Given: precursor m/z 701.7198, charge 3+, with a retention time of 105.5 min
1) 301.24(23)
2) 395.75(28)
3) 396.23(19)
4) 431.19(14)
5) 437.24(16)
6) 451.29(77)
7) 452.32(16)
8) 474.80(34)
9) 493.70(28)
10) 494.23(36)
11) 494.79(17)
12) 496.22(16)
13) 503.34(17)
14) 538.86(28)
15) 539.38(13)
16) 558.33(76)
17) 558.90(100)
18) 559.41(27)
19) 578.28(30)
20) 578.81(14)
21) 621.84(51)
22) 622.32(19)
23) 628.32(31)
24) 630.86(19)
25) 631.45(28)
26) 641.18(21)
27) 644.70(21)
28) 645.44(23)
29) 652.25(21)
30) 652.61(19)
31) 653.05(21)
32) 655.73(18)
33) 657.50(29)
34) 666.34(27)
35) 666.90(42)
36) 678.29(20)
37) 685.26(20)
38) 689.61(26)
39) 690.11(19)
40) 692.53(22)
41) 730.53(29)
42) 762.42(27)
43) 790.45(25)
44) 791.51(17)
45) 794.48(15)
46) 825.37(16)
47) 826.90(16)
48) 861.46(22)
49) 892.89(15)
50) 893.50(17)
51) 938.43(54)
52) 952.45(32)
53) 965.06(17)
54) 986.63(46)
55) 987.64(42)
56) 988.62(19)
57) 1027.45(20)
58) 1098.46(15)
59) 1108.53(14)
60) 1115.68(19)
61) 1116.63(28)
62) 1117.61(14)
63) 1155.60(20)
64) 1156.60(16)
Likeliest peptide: (tmtpro)-FPGGVVSPEDLWQVLR
Chance of being right: 0.80
Observed mass: 2102.138 Da
Peak labels:
m/z 578.28: y9++ or a3
m/z 621.84: y10++
m/z 645.44: b10++ or b4-H2O
m/z 762.42: b5
m/z 826.90: y15++
m/z 861.46: b6
m/z 965.06: b15++
m/z 1155.60: y9
m/z 1156.60: y9 13C

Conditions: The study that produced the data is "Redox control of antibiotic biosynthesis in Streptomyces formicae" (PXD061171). The sample was sourced from Streptomyces formicae. Experimental condition: material: whole-cell biomass; medium: SFM agar; time: 5 days growth. The digest was prepared with trypsin. MS/MS on Orbitrap Eclipse, fragmentation by CID. Low-resolution MS/MS; allow 0.5 m/z on fragment masses.